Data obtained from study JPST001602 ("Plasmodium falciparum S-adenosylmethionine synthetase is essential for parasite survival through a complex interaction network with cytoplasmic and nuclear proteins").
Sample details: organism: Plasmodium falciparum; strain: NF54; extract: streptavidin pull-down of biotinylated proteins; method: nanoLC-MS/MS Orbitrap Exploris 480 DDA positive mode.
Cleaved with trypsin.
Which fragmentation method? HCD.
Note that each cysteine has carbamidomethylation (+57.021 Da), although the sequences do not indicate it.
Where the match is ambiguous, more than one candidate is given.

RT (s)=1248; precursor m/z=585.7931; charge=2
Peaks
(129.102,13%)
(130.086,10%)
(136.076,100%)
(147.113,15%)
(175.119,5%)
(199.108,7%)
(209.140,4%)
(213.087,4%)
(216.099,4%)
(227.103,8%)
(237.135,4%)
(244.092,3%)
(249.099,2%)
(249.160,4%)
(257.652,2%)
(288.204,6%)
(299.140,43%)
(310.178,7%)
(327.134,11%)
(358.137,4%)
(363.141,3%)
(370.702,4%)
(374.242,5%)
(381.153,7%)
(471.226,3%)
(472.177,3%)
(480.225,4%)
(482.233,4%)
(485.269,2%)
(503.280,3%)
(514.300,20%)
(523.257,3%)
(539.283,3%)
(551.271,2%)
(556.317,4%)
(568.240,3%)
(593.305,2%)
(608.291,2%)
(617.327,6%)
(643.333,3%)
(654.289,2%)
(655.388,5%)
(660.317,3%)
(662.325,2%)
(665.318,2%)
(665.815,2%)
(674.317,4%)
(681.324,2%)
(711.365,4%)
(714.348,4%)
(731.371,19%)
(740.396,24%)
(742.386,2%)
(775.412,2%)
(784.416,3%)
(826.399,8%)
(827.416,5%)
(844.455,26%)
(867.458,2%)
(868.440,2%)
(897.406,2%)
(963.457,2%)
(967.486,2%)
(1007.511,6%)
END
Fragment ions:
129.10  y1-18
130.09  y1-17
136.08  imm. Y
147.11  y1
299.14  a2
327.13  b2
358.14  internal NNE
374.24  y3
472.18  internal NNEN
485.27  y4-18
503.28  y4
617.33  y5
714.35  y6-17
731.37  y6
844.46  y7
1007.51  y8
Sequence: YYINNENIK - high, 99%
Mods: none; Monoisotopic mass: 1169.5717 Da; Error: -0.0 ppm; Intensity explained: 57%; Cleavages seen: 7 of 8; Precursor neutral mass: 1169.572 Da
Probable co-eluting peptide: NEHVISLHDTSNVYK [z=3] - b2 244.09, y2 310.18, b3 381.15, b4 480.23, b5 593.31, y6 711.37, y7 826.40, y8 963.46